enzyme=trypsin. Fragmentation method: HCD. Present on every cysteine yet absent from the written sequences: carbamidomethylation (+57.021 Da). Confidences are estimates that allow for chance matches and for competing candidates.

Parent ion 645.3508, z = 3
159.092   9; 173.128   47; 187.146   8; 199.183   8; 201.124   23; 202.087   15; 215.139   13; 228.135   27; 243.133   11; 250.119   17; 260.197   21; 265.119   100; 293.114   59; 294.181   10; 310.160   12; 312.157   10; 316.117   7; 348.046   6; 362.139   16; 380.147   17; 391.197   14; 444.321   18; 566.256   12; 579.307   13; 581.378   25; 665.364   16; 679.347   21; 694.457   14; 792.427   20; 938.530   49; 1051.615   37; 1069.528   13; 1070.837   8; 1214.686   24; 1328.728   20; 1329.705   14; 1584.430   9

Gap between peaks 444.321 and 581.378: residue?
gap=137.057; residue=histidine (H); residue mass=137.059

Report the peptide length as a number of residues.
16 residues long.

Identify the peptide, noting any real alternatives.
YESILNYIDEIHAILK
Reliability: very strong, 99%

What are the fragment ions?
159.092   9 unknown; 173.128   47 internal-SI-CO; 187.146   8 y3^2+; 199.183   8 unknown; 201.124   23 internal-SI; 202.087   15 unknown; 215.139   13 internal-EI-CO; 228.135   27 internal-LN; 243.133   11 internal-EI; 250.119   17 unknown; 260.197   21 y2; 265.119   100 a2; 293.114   59 b2; 294.181   10 unknown; 310.160   12 unknown; 312.157   10 unknown; 316.117   7 unknown; 348.046   6 unknown; 362.139   16 b3-H2O; 380.147   17 b3; 391.197   14 internal-LNY; 444.321   18 y4; 566.256   12 unknown; 579.307   13 unknown; 581.378   25 y5; 665.364   16 unknown; 679.347   21 unknown; 694.457   14 y6; 792.427   20 unknown; 938.530   49 y8; 1051.615   37 y9; 1069.528   13 unknown; 1070.837   8 unknown; 1214.686   24 y10; 1328.728   20 y11; 1329.705   14 unknown; 1584.430   9 unknown

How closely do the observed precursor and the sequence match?
The expected m/z is 645.3472, making the error +5.6 ppm.